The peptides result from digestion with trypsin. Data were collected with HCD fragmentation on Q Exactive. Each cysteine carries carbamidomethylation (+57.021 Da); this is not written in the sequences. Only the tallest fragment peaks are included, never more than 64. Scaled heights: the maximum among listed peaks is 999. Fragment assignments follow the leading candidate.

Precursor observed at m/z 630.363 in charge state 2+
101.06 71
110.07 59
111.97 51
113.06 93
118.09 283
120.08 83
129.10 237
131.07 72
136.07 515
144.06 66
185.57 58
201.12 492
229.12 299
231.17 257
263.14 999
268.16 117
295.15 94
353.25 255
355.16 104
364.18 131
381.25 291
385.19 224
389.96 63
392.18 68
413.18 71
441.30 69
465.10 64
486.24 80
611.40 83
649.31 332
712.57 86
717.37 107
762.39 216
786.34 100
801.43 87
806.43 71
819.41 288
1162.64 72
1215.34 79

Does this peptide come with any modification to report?
Nope.

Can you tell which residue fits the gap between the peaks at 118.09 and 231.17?
Observed difference: 113.08. Matching residue: leucine or isoleucine (L/I). Residue mass: 113.08.

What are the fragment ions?
118.09 [y1]; 136.07 [immonium Y]; 201.12 [a2]; 229.12 [b2]; 231.17 [y2]; 268.16 [int IGP]; 364.18 [a3]; 381.25 [int LIGP]; 392.18 [b3]; 441.30 [y4]; 611.40 [y6]; 649.31 [b6]; 762.39 [b7]; 819.41 [b8]

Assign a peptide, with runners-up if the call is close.
DLYSGLIGPLIV (very high, 99%)

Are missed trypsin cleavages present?
No, none.

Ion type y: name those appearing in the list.
y1, y2, y4 and y6.